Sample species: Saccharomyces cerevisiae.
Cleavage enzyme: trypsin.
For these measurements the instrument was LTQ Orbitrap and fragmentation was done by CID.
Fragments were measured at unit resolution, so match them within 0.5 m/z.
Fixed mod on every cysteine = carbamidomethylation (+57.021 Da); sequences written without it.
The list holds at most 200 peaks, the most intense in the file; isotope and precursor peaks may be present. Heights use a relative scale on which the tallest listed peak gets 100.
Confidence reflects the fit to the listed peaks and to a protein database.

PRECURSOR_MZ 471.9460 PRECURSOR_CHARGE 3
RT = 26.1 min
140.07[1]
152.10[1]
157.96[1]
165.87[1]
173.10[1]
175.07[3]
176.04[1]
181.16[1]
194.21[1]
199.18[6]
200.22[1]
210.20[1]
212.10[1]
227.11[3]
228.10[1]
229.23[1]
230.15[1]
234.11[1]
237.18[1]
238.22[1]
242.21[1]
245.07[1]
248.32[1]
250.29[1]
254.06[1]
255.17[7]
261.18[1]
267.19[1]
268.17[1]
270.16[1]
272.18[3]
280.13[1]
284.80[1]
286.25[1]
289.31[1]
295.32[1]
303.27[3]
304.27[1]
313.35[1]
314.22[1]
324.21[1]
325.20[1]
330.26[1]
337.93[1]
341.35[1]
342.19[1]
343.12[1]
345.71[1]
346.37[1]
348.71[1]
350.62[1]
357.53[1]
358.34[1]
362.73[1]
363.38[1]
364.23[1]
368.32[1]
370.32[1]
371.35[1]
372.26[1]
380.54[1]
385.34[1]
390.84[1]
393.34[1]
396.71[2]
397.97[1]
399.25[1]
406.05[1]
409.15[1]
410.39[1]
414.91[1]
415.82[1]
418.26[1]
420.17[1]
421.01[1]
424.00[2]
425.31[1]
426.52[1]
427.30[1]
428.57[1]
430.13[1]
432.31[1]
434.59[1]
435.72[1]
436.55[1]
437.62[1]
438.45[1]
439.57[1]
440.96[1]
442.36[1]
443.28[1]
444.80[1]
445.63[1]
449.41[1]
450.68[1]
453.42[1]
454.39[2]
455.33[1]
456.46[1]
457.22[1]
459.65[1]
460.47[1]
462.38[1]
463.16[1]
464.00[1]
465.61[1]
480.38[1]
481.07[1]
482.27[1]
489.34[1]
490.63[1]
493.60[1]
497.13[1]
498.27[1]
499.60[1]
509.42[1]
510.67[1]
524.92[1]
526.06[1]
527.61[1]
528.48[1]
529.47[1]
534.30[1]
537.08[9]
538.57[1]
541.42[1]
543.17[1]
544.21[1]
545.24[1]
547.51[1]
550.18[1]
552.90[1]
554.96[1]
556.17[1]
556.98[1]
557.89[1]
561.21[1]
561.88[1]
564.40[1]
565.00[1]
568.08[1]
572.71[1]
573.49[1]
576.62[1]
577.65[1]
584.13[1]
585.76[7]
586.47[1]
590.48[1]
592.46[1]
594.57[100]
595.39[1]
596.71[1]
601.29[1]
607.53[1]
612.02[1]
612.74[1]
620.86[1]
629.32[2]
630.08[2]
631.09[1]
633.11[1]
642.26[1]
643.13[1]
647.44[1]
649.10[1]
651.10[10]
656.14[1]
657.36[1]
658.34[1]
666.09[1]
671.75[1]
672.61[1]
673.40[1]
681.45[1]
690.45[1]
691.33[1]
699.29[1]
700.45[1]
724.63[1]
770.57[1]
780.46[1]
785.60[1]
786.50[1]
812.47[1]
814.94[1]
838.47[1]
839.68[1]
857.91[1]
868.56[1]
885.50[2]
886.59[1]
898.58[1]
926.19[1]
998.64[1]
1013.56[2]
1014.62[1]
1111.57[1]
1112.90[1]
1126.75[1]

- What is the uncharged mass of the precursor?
  1412.816 Da, i.e. (m/z − 1.00728) × 3.

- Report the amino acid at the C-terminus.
  The residue is arginine (R).

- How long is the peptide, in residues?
  It contains 12 residues.

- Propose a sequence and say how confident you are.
  LIDLIRNSGEKR [99%]

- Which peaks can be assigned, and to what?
  175.07 is y1 | 199.18 is a2 | 227.11 is b2 | 303.27 is y2 | 396.71 is y10^3 | 537.08 is y9^2 | 594.57 is y10^2 | 651.10 is y11^2